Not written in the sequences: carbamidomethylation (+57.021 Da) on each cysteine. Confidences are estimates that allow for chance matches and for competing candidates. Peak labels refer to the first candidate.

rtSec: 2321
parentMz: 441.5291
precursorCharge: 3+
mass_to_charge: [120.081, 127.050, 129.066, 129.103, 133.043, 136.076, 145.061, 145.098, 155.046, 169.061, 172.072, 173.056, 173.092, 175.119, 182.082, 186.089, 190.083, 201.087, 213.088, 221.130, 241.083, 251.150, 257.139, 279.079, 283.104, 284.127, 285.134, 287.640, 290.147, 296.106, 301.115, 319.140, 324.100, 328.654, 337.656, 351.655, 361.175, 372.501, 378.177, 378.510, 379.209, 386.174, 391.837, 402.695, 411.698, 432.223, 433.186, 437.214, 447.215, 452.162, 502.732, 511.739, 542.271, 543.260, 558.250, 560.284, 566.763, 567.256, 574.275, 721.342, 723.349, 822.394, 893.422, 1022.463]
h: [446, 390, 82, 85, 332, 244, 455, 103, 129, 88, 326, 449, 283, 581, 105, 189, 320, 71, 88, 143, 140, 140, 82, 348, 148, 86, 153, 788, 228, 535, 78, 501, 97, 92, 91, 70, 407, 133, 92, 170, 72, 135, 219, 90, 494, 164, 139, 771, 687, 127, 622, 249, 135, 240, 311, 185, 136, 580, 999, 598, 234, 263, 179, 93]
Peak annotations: y(1) +R (175.119), y(2) +D (290.147), y(3) +F (437.214), y(4) +H (574.275), y(4)²⁺ (287.640), y(5) +F (721.342), y(5)²⁺ (361.175), y(6) +T (822.394), y(6)²⁺ (411.698), y(7) +A (893.422), y(7)²⁺ (447.215), y(8) +E (1022.463), y(8)²⁺ (511.739), b(2) +DG (173.056), b(3) +Q (301.115), y(6)-H2O²⁺ (402.695), y(8)-H2O²⁺ (502.732), y(9)-H2O²⁺ (566.763), y(9)-NH3²⁺ (567.256), b(2)-H2O (155.046), b(3)-H2O (283.104), a(2) (145.061), internal AT-CO (145.098), internal AT (173.092), internal GQ (186.089), internal EA (201.087), internal FH-CO (257.139), internal FH (285.134), imm(F) (120.081)
Best match: DGQEATFHFDR (confidence 99%)
PTMs: none; Theoretical neutral mass: 1321.5687 Da; Precursor error: -2.5 ppm; Matched intensity: 61%; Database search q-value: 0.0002; Protein match: DNA, SC103 (AO090103000073, Q2TYX2); Location: 403-413; Measured neutral mass: 1321.565 Da; Residues whose order the peaks leave open: D1-G2

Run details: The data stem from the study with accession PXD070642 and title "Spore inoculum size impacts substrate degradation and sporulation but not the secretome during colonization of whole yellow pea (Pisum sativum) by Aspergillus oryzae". Organisms in this study: Lathyrus oleraceus and Aspergillus oryzae RIB40. The study asks how spore inoculum size affects solid-state fermentation of whole yellow pea by Aspergillus oryzae, grown for 7 days. Aqueous extracts of colonized peas from different inoculum sizes were compared by secretome proteomics, alongside enzyme assays, colonization, biomass loss and sporulation. Sample conditions: material: aqueous extract of colonized pea; time: 7 days; medium: whole yellow pea (solid-state fermentation). Cleavage enzyme: trypsin. Acquisition instrument: Orbitrap Exploris 480.